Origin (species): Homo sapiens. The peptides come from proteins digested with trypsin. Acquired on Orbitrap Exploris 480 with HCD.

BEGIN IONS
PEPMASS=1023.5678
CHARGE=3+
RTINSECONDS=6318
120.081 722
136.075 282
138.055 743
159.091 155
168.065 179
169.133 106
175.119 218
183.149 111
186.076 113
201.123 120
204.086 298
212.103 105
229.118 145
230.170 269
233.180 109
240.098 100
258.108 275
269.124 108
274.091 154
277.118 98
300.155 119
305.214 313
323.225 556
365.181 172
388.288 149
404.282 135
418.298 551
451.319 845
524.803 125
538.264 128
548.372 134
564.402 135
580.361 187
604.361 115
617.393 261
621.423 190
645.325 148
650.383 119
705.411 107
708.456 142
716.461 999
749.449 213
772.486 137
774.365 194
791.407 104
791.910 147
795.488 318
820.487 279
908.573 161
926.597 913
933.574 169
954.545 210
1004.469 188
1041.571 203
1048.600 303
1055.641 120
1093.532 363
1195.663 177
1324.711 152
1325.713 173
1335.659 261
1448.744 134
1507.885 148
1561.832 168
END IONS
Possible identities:
#1 [TMTpro]-GIETGSEDLEILPNGLAFISSGLK[TMTpro] (prob. 98%)
Formula: C125[13C]14H228N28[15N]4O44
Precursor error: -4.0 ppm
Explained intensity: 28%
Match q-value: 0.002
Protein: Serum paraoxonase/arylesterase 1 (PON1, P27169)
Residues whose order the peaks leave open: G1-E3, G5-D8, L9-E10, P13-A17
Ions assigned:
- y1, 451.319
- y2, 564.402
- y3, 621.423
- y4, 708.456
- y5, 795.488
- y6, 908.573
- y7, 1055.641
- y12, 1507.885
- b3, 604.361
- b4, 705.411
- b8, 1093.532
- b10, 1335.659
- b11, 1448.744
- b12, 1561.832
- int(PNG), 269.124
- imm F, 120.081
- tag ion, 305.214